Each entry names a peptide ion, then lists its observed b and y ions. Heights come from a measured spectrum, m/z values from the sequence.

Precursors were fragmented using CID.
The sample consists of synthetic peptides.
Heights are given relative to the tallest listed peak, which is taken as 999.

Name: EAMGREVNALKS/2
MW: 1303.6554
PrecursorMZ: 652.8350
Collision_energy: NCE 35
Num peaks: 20
234.145 60 y2
347.229 20 y3
418.266 20 y4
444.206 20 b8++
479.724 70 b9++
487.275 10 y9++
532.309 30 y5
536.266 30 b10++
545.250 50 b5
552.795 30 y10++
588.314 100 y11++
600.314 110 b11++
631.377 30 y6
674.293 20 b6
773.361 60 b7
887.404 60 b8
958.441 230 b9
973.543 20 y9
1071.525 999 b10
1104.583 10 y10

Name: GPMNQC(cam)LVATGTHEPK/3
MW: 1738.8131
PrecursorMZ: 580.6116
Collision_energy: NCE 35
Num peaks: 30
244.166 160 y2
286.122 30 b3
306.161 20 y5++
334.672 70 y6++
373.208 30 y3
385.196 90 y7++
400.165 60 b4
420.714 140 y8++
470.248 70 y9++
510.267 70 y4
526.790 60 y10++
528.224 70 b5
606.806 220 y11++
611.315 60 y5
668.336 210 y6
670.835 180 y12++
684.313 60 b13++
688.254 100 b6
727.856 999 y13++
748.835 509 b14++
769.384 240 y7
793.377 949 y14++
797.361 70 b15++
801.338 180 b7
840.421 300 y8
841.903 130 y15++
900.407 100 b8
939.489 80 y9
971.444 50 b9
1212.604 20 y11

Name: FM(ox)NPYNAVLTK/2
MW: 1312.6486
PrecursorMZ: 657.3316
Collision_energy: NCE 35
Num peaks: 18
248.160 40 y2
295.111 310 b2
361.245 110 y3
409.154 170 b3
453.258 10 y8++
460.313 70 y4
510.280 60 y9++
531.350 60 y5
583.797 120 y10++
645.393 80 y6
783.313 20 b6
808.456 70 y7
854.350 30 b7
905.509 859 y8
953.419 80 b8
1019.552 999 y9
1066.503 50 b9
1167.550 20 b10

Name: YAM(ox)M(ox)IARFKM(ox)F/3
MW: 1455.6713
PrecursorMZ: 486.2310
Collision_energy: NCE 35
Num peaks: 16
166.086 110 y1
235.108 100 b2
313.122 40 y2
372.697 30 y5++
382.143 30 b3
408.215 90 y6++
435.204 50 b7++
441.217 40 y3
464.757 999 y7++
529.179 60 b4
538.275 120 y8++
572.786 60 b9++
588.285 20 y4
611.793 470 y9++
646.303 40 b10++
647.311 330 y10++

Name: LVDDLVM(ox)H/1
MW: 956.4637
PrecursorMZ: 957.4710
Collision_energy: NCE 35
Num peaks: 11
303.112 300 y2
328.187 30 b3
402.181 200 y3
443.214 180 b4
515.265 410 y4
556.298 370 b5
630.292 609 y5
655.366 470 b6
745.319 569 y6
802.401 999 b7
844.387 60 y7

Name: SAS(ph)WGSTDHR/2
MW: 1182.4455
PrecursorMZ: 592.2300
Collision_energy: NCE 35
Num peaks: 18
175.119 30 y1
312.178 609 y2
326.075 50 b3
427.205 50 y3
429.696 999 y7++
505.174 30 b9++
512.154 40 b4
513.195 569 y8++
528.253 110 y4
548.714 30 y9++
569.176 130 b5
615.284 70 y5
672.306 420 y6
757.255 20 b7
858.385 599 y7
872.282 70 b8
1009.341 40 b9
1025.384 10 y8

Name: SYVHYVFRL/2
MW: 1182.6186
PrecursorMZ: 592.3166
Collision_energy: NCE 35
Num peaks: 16
251.103 170 b2
288.203 50 y2
350.171 40 b3
417.735 999 y6++
435.271 180 y3
467.269 519 y7++
487.230 260 b4
526.769 539 b8++
534.340 440 y4
548.801 60 y8++
650.293 180 b5
697.403 939 y5
749.362 100 b6
834.462 529 y6
896.430 30 b7
933.531 120 y7

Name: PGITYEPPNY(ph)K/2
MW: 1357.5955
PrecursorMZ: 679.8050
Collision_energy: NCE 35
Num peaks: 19
268.166 40 b3
369.213 40 b4
390.142 20 y2
504.185 40 y3
532.277 70 b5
546.226 20 y8++
601.238 50 y4
602.768 20 y9++
631.279 50 y10++
661.319 689 b6
698.291 999 y5
758.372 30 b7
827.333 20 y6
969.468 20 b9
990.397 110 y7
1091.444 190 y8
1204.529 20 y9
1212.497 20 b10
1261.550 10 y10